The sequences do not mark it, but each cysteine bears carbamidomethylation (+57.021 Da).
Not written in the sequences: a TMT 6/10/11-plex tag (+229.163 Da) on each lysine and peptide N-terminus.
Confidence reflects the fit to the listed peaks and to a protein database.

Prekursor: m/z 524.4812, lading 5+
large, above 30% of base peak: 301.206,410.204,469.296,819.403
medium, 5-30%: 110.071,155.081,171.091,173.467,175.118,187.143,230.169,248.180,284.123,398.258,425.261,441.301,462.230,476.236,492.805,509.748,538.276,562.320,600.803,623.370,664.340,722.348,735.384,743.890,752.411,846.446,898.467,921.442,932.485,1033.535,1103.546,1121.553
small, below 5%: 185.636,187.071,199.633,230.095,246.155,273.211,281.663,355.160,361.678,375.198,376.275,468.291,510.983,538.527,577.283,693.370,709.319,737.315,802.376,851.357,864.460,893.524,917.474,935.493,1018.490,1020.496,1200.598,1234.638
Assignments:
175.12  y(1) +R
425.26  y(3) +HI
562.32  y(4) +H
281.66  y(4)++
722.35  y(5) +C
361.68  y(5)++
819.40  y(6) +P
410.20  y(6)++
932.49  y(7) +I
1033.54  y(8) +T
898.47  y(15)++
301.21  b(1) +A
398.26  b(2) +P
469.30  b(3) +A
623.37  b(5) +PG
752.41  b(6) +E
693.37  b(12)++
743.89  b(13)++ +T
802.38  y(6)-NH3
735.38  b(13)-NH3++
273.21  a(1)
441.30  a(3)
155.08  int. PG
187.07  int. GE
284.12  int. PGE
355.16  int. APGE
664.34  int. PRPPN(deam)T
110.07  H immonium
230.17  intact tag
Peptide call: APAPGEAPRPPN(deam)TVTIPCHHIR
Reliability: probable
Modifications: deamidation on N12
Elemental formula: C112[13C]4H185N34[15N]O32S
Matched intensity: 72%
Protein: Putative woronin body protein (CTHT_0014000, G0S1L2)
Location: 370-391
Taxon: Chaetomium thermophilum
Neutral mass: 2617.370 Da

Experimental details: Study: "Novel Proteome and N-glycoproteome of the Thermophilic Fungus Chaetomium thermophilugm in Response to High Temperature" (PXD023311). The sample material stems from Thermochaetoides thermophila. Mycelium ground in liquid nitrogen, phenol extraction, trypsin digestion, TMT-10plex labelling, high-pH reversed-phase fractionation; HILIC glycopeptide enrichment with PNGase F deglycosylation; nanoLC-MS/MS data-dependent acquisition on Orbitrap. Experimental condition: strain: CGMCC 3.17990; material: mycelium; medium: CCM medium; time: 3 days growth; temperature: 30, 50 and 55 °C mixed in one TMT set; fraction: 7. Protease used: trypsin. Instrument: Q Exactive Plus; fragmentation: HCD.